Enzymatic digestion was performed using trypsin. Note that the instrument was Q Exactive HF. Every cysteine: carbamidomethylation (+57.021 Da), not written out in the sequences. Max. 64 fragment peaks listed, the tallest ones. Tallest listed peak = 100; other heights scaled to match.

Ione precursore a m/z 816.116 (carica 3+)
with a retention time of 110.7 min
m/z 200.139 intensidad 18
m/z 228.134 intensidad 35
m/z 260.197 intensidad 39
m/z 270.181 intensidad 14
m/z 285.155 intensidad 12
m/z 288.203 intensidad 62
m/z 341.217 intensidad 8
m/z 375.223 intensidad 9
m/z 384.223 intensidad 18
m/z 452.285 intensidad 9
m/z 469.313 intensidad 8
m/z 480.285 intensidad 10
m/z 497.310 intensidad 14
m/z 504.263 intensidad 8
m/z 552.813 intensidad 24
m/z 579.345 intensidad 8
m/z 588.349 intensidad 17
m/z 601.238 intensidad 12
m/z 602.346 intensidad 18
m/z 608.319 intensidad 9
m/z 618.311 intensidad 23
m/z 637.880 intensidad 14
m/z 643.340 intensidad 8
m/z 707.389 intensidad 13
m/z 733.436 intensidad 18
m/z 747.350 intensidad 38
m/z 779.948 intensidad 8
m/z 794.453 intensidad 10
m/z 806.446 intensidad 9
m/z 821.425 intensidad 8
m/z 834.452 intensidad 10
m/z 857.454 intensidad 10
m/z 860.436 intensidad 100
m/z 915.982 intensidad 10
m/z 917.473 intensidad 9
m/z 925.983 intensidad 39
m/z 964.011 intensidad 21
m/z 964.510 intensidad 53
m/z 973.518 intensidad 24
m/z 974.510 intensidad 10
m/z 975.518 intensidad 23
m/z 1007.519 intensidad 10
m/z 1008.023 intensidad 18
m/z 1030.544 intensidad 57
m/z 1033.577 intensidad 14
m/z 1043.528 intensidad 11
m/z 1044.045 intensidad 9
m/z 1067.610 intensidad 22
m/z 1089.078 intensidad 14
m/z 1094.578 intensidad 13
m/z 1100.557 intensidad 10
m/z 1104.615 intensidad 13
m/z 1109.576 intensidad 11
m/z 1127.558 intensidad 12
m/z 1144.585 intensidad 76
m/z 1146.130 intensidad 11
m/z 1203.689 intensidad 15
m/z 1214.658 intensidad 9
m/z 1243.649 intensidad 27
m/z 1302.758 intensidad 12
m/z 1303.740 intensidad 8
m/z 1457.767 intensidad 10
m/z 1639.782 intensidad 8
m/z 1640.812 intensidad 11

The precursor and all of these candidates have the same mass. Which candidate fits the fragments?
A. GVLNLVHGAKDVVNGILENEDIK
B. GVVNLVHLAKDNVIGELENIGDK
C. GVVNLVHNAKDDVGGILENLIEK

A - GVLNLVHGAKDVVNGILENEDIK.

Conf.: almost certain
Labelled peaks:
200.139 AK internal
228.134 LN internal
260.197 y2
270.181 b3
285.155 NGI internal
341.217 LNL internal
375.223 y3
384.223 b4
469.313 a5
480.285 b5-NH3
497.310 b5
504.263 y4
552.813 b11++
579.345 b6-NH3
602.346 b12++
618.311 y5
733.436 b7
747.350 y6
857.454 y16++
860.436 y7
917.473 y17-NH3++
925.983 y17++
973.518 y8
975.518 y18++
1030.544 y9
1089.078 y20++
1104.615 b11
1127.558 y10-NH3
1144.585 y10
1203.689 b12
1243.649 y11
1302.758 b13